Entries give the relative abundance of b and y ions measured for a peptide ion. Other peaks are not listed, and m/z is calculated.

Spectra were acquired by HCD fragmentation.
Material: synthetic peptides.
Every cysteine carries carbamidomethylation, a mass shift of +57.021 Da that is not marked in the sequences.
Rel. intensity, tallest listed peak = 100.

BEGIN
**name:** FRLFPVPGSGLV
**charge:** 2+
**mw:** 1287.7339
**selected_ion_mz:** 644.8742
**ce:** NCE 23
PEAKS
	118.086 [2] "y1"
	231.170 [6] "y2"
	288.192 [3] "y3"
	417.261 [1] "b3"
	429.255 [2] "b7++"
	457.766 [2] "b8++"
	529.298 [84] "y6"
	529.793 [11] "b10++"
	564.329 [15] "b4"
	586.335 [17] "b11++"
	661.382 [1] "b5"
	725.419 [10] "y8"
	760.450 [100] "b6"
	857.503 [1] "b7"
	872.488 [1] "y9"
	914.525 [4] "b8"
	1001.557 [7] "b9"
	1058.578 [34] "b10"
	1171.662 [7] "b11"
END

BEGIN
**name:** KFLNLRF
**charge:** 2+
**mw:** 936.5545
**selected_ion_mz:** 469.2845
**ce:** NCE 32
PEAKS
	166.086 [4] "y1"
	276.171 [4] "b2"
	322.187 [3] "y2"
	389.255 [2] "b3"
	435.271 [5] "y3"
	549.314 [22] "y4"
	662.398 [93] "y5"
	809.467 [100] "y6"
END

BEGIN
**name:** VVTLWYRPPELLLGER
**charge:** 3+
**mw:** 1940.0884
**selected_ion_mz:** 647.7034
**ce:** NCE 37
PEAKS
	175.119 [25] "y1"
	199.144 [40] "b2"
	300.192 [17] "b3"
	361.183 [6] "y3"
	463.769 [3] "y8++"
	474.267 [8] "y4"
	512.295 [15] "y9++"
	587.351 [5] "y5"
	590.346 [10] "y10++"
	671.878 [40] "y11++"
	700.435 [10] "y6"
	764.917 [96] "y12++"
	821.459 [31] "y13++"
	871.983 [100] "y14++"
	921.517 [10] "y15++"
	926.531 [8] "y8"
	1023.583 [57] "y9"
	1354.752 [3] "b11"
END

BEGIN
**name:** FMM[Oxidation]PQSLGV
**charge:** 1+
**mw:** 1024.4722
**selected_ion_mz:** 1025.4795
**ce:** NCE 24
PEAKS
	426.152 [13] "b3"
	600.335 [100] "y6"
	651.263 [17] "b5"
	738.295 [17] "b6"
	747.371 [17] "y7"
	851.379 [75] "b7"
	908.400 [15] "b8"
END

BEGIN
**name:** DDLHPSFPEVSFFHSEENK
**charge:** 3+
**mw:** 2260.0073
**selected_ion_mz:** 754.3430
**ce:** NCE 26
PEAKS
	147.113 [5] "y1"
	261.156 [15] "y2"
	372.170 [7] "y6++"
	390.198 [2] "y3"
	445.704 [5] "y7++"
	455.209 [5] "b8++"
	481.204 [54] "b4"
	519.241 [7] "y4"
	519.730 [7] "b9++"
	562.754 [7] "y9++"
	606.273 [15] "y5"
	612.288 [10] "y10++"
	612.780 [10] "b11++"
	725.336 [17] "y12++"
	743.332 [24] "y6"
	798.870 [10] "y13++"
	812.357 [12] "b7"
	828.378 [5] "b14++"
	842.386 [5] "y14++"
	890.400 [15] "y7"
	890.912 [100] "y15++"
	959.442 [5] "y16++"
	1000.937 [10] "b17++"
	1037.469 [7] "y8"
	1038.453 [20] "b9"
	1057.958 [5] "b18++"
	1124.501 [12] "y9"
	1137.521 [5] "b10"
	1223.569 [5] "y10"
	1224.553 [5] "b11"
	1449.664 [7] "y12"
END

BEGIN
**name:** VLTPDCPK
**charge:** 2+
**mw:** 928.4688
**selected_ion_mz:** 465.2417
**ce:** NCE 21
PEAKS
	213.160 [51] "b2"
	308.642 [11] "y5++"
	314.207 [22] "b3"
	359.165 [31] "y6++"
	404.196 [3] "y3"
	519.223 [4] "y4"
	616.276 [74] "y5"
	717.324 [100] "y6"
	830.408 [8] "y7"
END

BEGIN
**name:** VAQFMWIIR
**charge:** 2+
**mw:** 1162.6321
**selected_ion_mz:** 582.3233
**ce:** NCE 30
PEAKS
	171.113 [45] "b2"
	175.119 [13] "y1"
	288.203 [17] "y2"
	299.171 [34] "b3"
	401.287 [26] "y3"
	446.240 [10] "b4"
	497.271 [11] "y7++"
	587.366 [51] "y4"
	718.407 [51] "y5"
	865.475 [100] "y6"
	993.534 [51] "y7"
	1064.571 [15] "y8"
END